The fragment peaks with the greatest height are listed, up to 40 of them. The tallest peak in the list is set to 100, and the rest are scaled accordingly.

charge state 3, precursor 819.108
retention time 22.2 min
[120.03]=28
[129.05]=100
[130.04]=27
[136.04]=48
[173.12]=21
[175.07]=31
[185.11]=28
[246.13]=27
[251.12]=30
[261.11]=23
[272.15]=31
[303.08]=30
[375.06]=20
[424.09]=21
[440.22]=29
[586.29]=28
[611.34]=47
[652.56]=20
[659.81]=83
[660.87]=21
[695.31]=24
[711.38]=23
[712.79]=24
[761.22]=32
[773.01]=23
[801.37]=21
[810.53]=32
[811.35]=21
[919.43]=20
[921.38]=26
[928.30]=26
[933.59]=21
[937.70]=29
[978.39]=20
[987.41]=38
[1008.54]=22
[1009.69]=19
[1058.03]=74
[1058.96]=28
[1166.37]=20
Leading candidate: VLKPPGGGHTNIFSEPDVAVPAPR
Match confidence: 0.90
Runners-up: n/a
Mods: none | Theoretical neutral mass: 2454.3019 Da | Backbone bonds with an ion: 7 of 23 | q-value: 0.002 | Species: Drosophila melanogaster | Neutral mass: 2454.302 Da | Order not fixed by the main ion series: V1-K3, P4-I12, S14-E15, P16-V20, P21-A22
Peaks accounted for:
  659.81 b13²⁺
  1058.03 y21²⁺
  761.22 b23³⁺
  175.07 y1
  272.15 y2
  440.22 y4
  586.29 b12²⁺
  185.11 a2
  120.03 imm. F
  921.38 y9
  1008.54 b20²⁺

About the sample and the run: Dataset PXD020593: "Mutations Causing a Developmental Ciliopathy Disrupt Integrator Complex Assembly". Organisms in this study: Drosophila melanogaster and Homo sapiens. Recorded for this sample: strain: S2. The peptides result from digestion with trypsin. Tandem mass spectra were obtained on Orbitrap Fusion. The fragment scans are low resolution (about ±0.5 m/z).